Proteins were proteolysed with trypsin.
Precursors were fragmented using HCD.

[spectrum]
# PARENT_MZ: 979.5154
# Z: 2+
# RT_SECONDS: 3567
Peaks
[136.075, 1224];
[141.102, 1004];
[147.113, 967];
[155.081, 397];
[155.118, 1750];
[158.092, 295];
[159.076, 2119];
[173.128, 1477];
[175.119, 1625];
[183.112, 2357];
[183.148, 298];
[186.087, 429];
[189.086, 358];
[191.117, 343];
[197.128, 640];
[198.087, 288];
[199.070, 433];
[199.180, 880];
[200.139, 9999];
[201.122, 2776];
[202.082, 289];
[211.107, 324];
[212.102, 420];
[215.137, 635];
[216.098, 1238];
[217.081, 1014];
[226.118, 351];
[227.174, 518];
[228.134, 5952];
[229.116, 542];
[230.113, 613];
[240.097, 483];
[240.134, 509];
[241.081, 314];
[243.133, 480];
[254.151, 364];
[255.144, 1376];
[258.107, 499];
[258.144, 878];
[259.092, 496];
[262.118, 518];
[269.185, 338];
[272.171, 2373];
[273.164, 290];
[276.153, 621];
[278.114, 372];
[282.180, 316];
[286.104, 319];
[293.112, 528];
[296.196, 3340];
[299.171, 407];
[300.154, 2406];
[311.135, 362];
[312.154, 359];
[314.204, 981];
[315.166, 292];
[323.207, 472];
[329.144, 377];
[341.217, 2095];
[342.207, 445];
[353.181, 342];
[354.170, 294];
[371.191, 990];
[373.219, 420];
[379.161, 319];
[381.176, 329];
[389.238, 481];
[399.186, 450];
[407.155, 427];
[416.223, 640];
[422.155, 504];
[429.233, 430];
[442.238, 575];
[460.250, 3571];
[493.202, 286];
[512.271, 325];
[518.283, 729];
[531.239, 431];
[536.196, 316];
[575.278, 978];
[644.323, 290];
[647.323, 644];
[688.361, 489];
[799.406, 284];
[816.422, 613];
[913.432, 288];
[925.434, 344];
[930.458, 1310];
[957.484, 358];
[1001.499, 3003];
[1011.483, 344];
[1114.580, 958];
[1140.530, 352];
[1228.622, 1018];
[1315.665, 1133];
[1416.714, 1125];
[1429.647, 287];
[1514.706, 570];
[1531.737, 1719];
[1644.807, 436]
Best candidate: ISLLDTSNIANQLDSTPR
Probability correct: 0.99
Other possibilities: none found
Bond coverage: 16 of 17
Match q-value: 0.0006
Marked peaks: 175.119 [y1+], 272.171 [y2+], 373.219 [y3+], 460.250 [y4+], 575.278 [y5+], 688.361 [y6+], 816.422 [y7+], 930.458 [y8+], 1001.499 [y9+], 1114.580 [y10+], 1228.622 [y11+], 1315.665 [y12+], 1416.714 [y13+], 1531.737 [y14+], 1644.807 [y15+], 201.122 [b2+], 314.204 [b3+], 158.092 [y1-NH3+], 255.144 [y2-NH3+], 442.238 [y4-H2O+], 913.432 [y8-NH3+], 1514.706 [y14-NH3+], 183.112 [b2-H2O+], 296.196 [b3-H2O+], 173.128 [a2+], 299.171 [int NIA], 315.166 [int SNI], 429.233 [int SLLD]